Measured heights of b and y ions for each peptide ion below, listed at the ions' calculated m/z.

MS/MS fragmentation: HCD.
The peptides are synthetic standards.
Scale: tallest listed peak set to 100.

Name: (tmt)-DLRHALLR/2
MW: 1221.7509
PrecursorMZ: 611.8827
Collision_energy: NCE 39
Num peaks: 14
175.1190 100 y1
288.2030 8 y2
305.1952 9 y5^2
345.1971 46 b1
376.2242 5 b4^2
401.2871 7 y3
411.7428 9 b5^2
439.7878 50 y7^2
458.2812 8 b2
472.3242 16 y4
609.3831 30 y5
614.3823 9 b3
878.5683 5 y7
935.5624 4 b6

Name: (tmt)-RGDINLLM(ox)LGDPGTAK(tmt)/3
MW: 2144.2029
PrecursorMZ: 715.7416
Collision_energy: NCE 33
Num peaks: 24
279.6635 6 b3^2
351.7210 19 y5^2
376.2757 15 y1
393.2270 11 b5^2
447.3128 17 y2
449.7690 26 b6^2
506.3111 34 b7^2
558.3197 6 b3
579.8287 41 b8^2
605.3820 20 y4
636.3708 6 b9^2
664.8815 6 b10^2
671.4038 2 b4
702.4348 100 y5
722.3950 38 b11^2
785.4467 7 b5
817.4617 8 y6
874.4832 16 y7
898.5308 9 b6
987.5672 7 y8
1011.6149 10 b7
1134.6027 2 y9
1158.6503 3 b8
1443.7827 4 b11

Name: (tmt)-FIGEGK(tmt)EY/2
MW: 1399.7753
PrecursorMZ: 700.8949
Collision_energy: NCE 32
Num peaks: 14
182.0812 2 y1
377.2386 94 b1
490.3227 55 b2
512.7792 2 y7^2
545.8367 25 b6^2
547.3442 18 b3
610.3580 76 b7^2
668.3817 14 y3
676.3867 45 b4
725.4031 57 y4
733.4082 11 b5
854.4457 17 y5
911.4672 100 y6
1024.5513 69 y7

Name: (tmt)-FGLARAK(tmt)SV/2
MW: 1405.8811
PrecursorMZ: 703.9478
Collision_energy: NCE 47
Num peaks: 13
377.2386 73 b1
387.7448 7 b5^2
434.2601 100 b2
547.3442 93 b3
562.3762 35 y3
618.3813 55 b4
633.4133 40 y4
645.4083 4 b8^2
774.4824 23 b5
789.5144 4 y5
845.5195 27 b6
860.5515 6 y6
1030.6571 18 y8

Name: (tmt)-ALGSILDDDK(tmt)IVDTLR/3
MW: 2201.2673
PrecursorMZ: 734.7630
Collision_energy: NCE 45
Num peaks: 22
175.1190 100 y1
288.2030 12 y2
301.2073 81 b1
389.2507 94 y3
414.2914 25 b2
471.3128 25 b3
504.2776 8 y4
537.3477 8 y7^2
558.3448 51 b4
594.8611 4 y8^2
603.3461 7 y5
652.3746 3 y9^2
671.4290 19 b5
716.4301 5 y6
743.9295 4 b10^2
784.5130 5 b6
800.4716 6 b11^2
899.5400 10 b7
1014.5669 7 b8
1129.5939 9 b9
1188.7150 2 y8
1303.7419 1 y9

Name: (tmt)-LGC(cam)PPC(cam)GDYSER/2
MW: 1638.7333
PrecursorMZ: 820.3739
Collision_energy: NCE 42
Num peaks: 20
175.1190 87 y1
304.1616 10 y2
343.2543 51 b1
391.1936 12 y3
400.2757 51 b2
492.1980 4 y8^2
540.7244 3 y9^2
554.2569 100 y4
560.3064 79 b3
657.3591 4 b4
669.2839 3 y5
726.3053 8 y6
886.3359 4 y7
914.4426 2 b6
983.3887 9 y8
1080.4415 19 y9
1086.4910 10 b8
1240.4722 2 y10
1297.4937 7 y11
1465.6289 2 b11

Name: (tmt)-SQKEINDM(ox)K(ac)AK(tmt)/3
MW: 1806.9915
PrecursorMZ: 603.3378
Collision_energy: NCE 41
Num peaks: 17
287.1815 20 b3^2
309.2128 3 y3^2
351.7028 6 b4^2
376.2757 81 y1
382.7305 2 y4^2
408.2448 2 b5^2
447.3128 100 y2
573.3558 19 b3
617.4184 36 y3
702.3984 38 b4
746.4056 2 y10^2
815.4824 18 b5
879.4807 2 y5
929.5254 17 b6
993.5236 3 y6
1044.5522 7 b7
1191.5876 2 b8

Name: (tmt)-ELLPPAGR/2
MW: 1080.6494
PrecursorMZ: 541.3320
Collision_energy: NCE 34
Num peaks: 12
175.1190 29 y1
232.1404 3 y2
359.2128 30 b1
400.2303 4 y4
472.2969 42 b2
497.2831 58 y5
585.3809 100 b3
610.3671 16 y6
682.4337 3 b4
723.4512 24 y7
850.5236 6 b6
907.5450 6 b7

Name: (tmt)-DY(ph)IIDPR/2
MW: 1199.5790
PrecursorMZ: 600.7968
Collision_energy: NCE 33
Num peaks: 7
175.1190 7 y1
272.1717 100 y2
345.1971 2 b1
588.2268 2 b2
701.3109 2 b3
814.3950 2 b4
929.4219 44 b5

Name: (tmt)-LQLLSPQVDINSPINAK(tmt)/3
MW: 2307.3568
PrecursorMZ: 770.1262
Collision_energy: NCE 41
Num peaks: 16
343.2543 29 b1
376.2757 83 y1
386.2499 9 y5^2
447.3128 34 y2
471.3128 51 b2
561.3558 65 y3
584.3969 70 b3
674.4398 17 y4
697.4810 80 b4
771.4926 53 y5
784.5130 100 b5
858.5247 15 y6
972.5676 13 y7
1009.6243 18 b7
1108.6927 4 b8
1223.7197 17 b9

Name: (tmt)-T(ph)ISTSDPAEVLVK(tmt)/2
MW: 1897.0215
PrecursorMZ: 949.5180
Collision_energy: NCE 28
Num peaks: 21
376.2757 32 y1
411.1842 23 b1
475.3441 15 y2
524.2683 7 b2
588.4282 14 y3
611.3003 4 b3
687.4966 10 y4
712.3480 2 b4
887.5764 2 y6
914.4070 59 b6
984.6291 100 y7
1082.4968 1 b8
1099.6560 7 y8
1186.6881 9 y9
1211.5394 4 b9
1287.7357 7 y10
1310.6078 4 b10
1374.7678 16 y11
1423.6919 3 b11
1487.8518 14 y12
1522.7604 6 b12

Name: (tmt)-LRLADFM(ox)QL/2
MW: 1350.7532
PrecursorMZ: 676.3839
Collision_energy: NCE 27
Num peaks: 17
132.1019 2 y1
260.1605 25 y2
342.2419 2 b4^2
343.2543 5 b1
399.7554 97 b5^2
407.1959 7 y3
473.2896 5 b6^2
499.3554 4 b2
546.8073 35 b7^2
554.2643 21 y4
610.8366 100 b8^2
612.4395 2 b3
683.4766 8 b4
798.5035 32 b5
945.5719 5 b6
1009.5135 2 y8
1092.6073 12 b7

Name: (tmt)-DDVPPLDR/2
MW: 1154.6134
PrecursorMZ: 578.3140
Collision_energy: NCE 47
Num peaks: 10
175.1190 78 y1
290.1459 4 y2
345.1971 14 b1
460.2241 100 b2
500.2827 5 y4
559.2925 65 b3
597.3355 23 y5
656.3453 4 b4
696.4039 24 y6
811.4308 5 y7

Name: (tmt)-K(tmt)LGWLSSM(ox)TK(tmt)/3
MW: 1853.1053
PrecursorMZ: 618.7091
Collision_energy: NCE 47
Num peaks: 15
294.2177 32 b1^2
350.7597 21 b2^2
376.2757 100 y1
379.2704 88 b3^2
472.3101 47 b4^2
477.3234 33 y2
528.8521 23 b5^2
572.3682 12 b6^2
587.4281 21 b1
615.8842 4 b7^2
700.5121 6 b2
757.5336 16 b3
943.6129 6 b4
1056.6970 3 b5
1143.7290 1 b6